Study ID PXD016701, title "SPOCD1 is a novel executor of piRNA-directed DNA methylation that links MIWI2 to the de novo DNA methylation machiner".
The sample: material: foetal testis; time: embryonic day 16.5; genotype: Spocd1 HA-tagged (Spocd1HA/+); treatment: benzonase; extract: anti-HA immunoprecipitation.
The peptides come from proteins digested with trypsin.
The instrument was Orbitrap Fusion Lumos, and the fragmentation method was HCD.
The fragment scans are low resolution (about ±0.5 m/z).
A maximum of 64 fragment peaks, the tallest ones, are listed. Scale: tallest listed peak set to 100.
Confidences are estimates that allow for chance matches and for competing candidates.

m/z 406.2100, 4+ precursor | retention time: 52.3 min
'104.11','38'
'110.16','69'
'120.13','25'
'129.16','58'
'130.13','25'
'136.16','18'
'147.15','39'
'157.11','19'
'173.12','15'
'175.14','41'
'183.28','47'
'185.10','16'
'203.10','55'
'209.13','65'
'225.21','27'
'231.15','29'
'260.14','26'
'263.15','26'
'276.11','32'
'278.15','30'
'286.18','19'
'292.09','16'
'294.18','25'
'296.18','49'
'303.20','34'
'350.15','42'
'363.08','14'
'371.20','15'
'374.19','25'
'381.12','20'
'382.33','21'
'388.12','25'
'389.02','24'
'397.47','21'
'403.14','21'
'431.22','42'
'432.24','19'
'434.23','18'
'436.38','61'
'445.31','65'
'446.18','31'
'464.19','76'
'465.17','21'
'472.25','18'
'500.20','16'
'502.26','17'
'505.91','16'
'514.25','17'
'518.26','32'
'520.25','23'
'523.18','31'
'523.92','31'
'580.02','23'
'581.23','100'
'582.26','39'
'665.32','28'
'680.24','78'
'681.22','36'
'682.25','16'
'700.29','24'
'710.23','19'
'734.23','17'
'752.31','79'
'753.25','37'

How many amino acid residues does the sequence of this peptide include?
16 amino acid residues.

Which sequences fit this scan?
* AHSPALGVHSFSGAQR 99%

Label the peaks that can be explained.
y(7) (752.31), b(5) (464.19), Imm-H (110.16), y(8)^2+ (445.31), b(2) (209.13), b(3) (296.18), y(4) (431.22), y(1) (175.14), y(7) isotope (753.25), y(2) (303.20), y(5) (518.26), y(10)^2+ (523.18), b(3)-H2O (278.15), y(6) (665.32), y(3) (374.19), Imm-F (120.13), y(11)^2+ (580.02), b(5) isotope (465.17), y(1)-H2O (157.11), y(2)-NH3 (286.18), y(14)^3+ (472.25)